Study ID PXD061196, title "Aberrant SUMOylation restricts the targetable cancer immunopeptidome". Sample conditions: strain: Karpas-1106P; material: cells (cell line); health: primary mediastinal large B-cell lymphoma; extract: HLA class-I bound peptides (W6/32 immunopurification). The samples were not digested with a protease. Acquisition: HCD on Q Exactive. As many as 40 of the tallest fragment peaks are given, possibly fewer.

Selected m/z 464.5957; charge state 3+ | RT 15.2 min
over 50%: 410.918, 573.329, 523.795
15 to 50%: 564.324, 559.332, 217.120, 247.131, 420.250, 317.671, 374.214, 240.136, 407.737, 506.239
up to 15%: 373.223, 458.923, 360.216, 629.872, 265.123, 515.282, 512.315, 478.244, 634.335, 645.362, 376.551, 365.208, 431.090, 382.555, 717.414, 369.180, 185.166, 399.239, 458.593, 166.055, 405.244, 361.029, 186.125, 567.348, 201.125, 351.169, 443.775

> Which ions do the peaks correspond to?
b(10)^2: 573.329
b(9)^2: 523.795
b(10)-H2O^2: 564.324
y(2): 247.131
b(5)^2: 317.671
b(6)^2: 374.214
b(2): 240.136
b(4): 506.239
precursor-NH3^3: 458.923
b(11)^2: 629.872
b(9)-NH3^2: 515.282
a(4): 478.244
b(5): 634.335
y(6): 645.362
b(6)-H2O^2: 365.208
b(3): 369.180
internal NGKV: 399.239
precursor-H2O^3: 458.593
internal GK: 186.125
b(3)-H2O: 351.169
y(8)^2: 443.775

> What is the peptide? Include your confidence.
- (pyro)-QKEHKLNGKVID | 0.99